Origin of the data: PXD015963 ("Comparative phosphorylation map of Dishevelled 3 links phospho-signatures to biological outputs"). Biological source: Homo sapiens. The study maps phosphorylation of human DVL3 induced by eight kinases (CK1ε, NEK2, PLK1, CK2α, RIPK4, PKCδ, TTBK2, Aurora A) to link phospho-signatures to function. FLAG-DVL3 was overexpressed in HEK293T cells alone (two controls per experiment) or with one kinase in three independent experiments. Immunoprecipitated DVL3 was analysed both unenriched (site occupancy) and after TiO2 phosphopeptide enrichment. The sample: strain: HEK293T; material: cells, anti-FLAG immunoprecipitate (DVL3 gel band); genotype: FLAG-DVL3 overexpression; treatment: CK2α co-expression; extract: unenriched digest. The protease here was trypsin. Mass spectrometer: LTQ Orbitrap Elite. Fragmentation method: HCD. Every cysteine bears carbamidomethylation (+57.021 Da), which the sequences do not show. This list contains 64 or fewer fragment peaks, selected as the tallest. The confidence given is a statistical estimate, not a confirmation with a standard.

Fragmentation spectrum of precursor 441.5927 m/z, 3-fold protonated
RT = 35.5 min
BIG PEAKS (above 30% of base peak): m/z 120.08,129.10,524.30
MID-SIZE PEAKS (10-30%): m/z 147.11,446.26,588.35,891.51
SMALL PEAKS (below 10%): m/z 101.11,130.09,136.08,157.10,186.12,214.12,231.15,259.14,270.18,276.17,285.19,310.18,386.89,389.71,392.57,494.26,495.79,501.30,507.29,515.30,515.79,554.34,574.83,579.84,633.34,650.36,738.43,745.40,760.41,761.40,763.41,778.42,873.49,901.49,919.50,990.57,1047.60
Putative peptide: FKGVLQRPSYK
Posterior probability: 90%
Calculated monoisotopic mass: 1321.7507 Da
Error: +4.2 ppm
Intensity explained: 93%
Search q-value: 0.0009
Protein match: Segment polarity protein dishevelled homolog DVL-3 (DVL3, Q92997)
Position in protein: 33-43
Residues the ladder does not order: P8-S9
Peak labels:
y1	147.11
y2	310.18
y4	494.26
y5	650.36
y6	778.42
y6++	389.71
y7	891.51
y7++	446.26
y8	990.57
y8++	495.79
y9	1047.60
y9++	524.30
y10++	588.35
y10+++	392.57
b2	276.17
b9++	507.29
y1-H2O	129.10
y1-NH3	130.09
y5-NH3	633.34
y6-H2O	760.41
y6-NH3	761.40
y7-H2O	873.49
y9-H2O++	515.30
y9-NH3++	515.79
y10-NH3++	579.84
b2-NH3	259.14
int GV	157.10
int KG	186.12
int GVL	270.18
int KGV	285.19
imm K	101.11
imm F	120.08
imm Y	136.08